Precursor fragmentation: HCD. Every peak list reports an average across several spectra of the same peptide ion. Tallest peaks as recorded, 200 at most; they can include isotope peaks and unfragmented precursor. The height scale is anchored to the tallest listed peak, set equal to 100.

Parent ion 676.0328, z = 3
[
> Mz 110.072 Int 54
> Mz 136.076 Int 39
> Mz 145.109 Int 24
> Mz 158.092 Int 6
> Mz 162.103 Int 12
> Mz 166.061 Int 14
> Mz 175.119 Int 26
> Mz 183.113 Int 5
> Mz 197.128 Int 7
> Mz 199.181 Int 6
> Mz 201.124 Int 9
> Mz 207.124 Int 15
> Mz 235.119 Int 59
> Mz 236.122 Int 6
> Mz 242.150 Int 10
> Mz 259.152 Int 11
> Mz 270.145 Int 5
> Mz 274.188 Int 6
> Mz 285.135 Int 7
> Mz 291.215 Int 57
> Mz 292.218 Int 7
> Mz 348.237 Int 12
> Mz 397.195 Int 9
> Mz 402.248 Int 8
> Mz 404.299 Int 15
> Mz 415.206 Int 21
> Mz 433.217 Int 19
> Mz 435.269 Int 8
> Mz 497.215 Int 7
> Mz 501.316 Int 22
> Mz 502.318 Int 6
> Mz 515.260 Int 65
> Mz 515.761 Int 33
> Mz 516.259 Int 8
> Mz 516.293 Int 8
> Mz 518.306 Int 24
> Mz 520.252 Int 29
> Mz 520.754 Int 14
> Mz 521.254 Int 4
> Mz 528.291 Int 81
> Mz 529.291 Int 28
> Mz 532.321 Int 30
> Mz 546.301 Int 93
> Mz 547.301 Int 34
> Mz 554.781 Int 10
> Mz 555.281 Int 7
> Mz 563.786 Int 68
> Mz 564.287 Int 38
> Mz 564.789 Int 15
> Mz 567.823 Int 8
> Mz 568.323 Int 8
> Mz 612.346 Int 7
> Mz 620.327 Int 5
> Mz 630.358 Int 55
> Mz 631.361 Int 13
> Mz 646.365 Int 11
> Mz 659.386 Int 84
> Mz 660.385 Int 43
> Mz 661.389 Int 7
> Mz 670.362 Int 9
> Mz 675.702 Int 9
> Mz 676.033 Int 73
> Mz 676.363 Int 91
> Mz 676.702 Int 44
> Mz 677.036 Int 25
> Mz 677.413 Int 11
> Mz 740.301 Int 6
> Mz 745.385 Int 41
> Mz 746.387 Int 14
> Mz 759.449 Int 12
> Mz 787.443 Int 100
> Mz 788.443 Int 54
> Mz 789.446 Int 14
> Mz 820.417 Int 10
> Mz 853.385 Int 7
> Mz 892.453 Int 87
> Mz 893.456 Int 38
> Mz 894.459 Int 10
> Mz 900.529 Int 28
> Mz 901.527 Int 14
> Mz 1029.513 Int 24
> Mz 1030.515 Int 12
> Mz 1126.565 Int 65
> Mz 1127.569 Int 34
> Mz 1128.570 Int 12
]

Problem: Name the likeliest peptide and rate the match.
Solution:
1. (itraq4)-NSSLLQIPHFDENIVR | secure

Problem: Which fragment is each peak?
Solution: immonium H (110.072), cleaved tag (145.109), y1-NH3 (158.092), y1 (175.119), internal SL-H2O (183.113), internal SL (201.124), internal PH-CO (207.124), internal PH (235.119), internal PH M+1 (236.122), internal LQ (242.150), b1 (259.152), y2 (274.188), internal HF (285.135), b3-H2O (415.206), b3 (433.217), internal PHFD (497.215), y4 (501.316), y4 M+1 (502.318), y8 2+ (515.260), y8 2+ M+1 (515.761), y8 2+ M+2 (516.259), a4 (518.306), b4-H2O (528.291), b4-H2O M+1 (529.291), b4 (546.301), b4 M+1 (547.301), y9-H2O 2+ (554.781), y9-H2O 2+ M+1 (555.281), y9 2+ (563.786), y9 2+ M+1 (564.287), y9 2+ M+2 (564.789), b9 2+ (567.823), b9 2+ M+1 (568.323), y5-H2O (612.346), y10 2+ (620.327), y5 (630.358), y5 M+1 (631.361), b5 (659.386), b5 M+1 (660.385), b5 M+2 (661.389), precursor-NH3 3+ (670.362), precursor 3+ (676.033), precursor 3+ M+1 (676.363), precursor 3+ M+2 (676.702), precursor 3+ M+3 (677.036), internal PHFDEN (740.301), y6 (745.385), y6 M+1 (746.387), a6 (759.449), b6 (787.443), b6 M+1 (788.443), b6 M+2 (789.446), b13 2+ (820.417), y7 (892.453), y7 M+1 (893.456), y7 M+2 (894.459), b7 (900.529), b7 M+1 (901.527), y8 (1029.513), y8 M+1 (1030.515), y9 (1126.565), y9 M+1 (1127.569), y9 M+2 (1128.570)

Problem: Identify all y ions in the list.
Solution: y1, y2, y4, y5, y6, y7, y8, y9 and y10.

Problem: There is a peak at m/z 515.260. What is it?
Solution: The peak at m/z 515.260 belongs to y8 2+, i.e. the last 8 residues (HFDENIVR), charge 2+.